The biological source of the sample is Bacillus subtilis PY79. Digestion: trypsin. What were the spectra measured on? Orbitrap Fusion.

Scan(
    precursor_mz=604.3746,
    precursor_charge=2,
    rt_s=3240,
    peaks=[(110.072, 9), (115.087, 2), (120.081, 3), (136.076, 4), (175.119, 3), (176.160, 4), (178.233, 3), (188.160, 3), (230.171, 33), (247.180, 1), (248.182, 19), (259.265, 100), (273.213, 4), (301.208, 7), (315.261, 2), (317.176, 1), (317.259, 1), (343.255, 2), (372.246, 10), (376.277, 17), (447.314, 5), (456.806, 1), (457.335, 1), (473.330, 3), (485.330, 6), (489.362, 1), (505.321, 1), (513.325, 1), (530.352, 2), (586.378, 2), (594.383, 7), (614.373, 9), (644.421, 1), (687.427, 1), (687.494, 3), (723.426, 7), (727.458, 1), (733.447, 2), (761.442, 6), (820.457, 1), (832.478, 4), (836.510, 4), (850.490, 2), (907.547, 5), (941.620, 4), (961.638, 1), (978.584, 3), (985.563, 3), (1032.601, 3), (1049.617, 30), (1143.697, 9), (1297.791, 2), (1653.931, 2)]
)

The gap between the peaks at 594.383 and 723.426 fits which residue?
The match is glutamate (E): gap 129.043, residue mass 129.043.

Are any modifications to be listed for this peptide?
Yes; a TMT 6/10/11-plex tag on the N-terminus and a TMT 6/10/11-plex tag on K7.

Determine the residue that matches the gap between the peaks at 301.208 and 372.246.
The distance between the peaks is 71.038, which fits the residue mass of alanine (A), 71.037.

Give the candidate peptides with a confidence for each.
[TMT6plex]-AAIEFAK[TMT6plex]
How sure: 99%

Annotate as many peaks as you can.
120.081  F immonium
230.171  cleaved tag
273.213  a1
301.208  b1
372.246  b2
376.277  y1
447.314  y2
457.335  a3
485.330  b3
586.378  a4
594.383  y3
614.373  b4
723.426  y4
733.447  a5
761.442  b5
832.478  b6
836.510  y5
907.547  y6

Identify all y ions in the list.
y1, y2, y3, y4, y5 and y6.

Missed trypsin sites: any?
None present.

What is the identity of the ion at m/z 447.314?
m/z 447.314 corresponds to y2, i.e. the last 2 residues (AK), charge 1+.

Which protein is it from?
Alkaline phosphatase 4 (phoA, P19406), residues 311 to 317.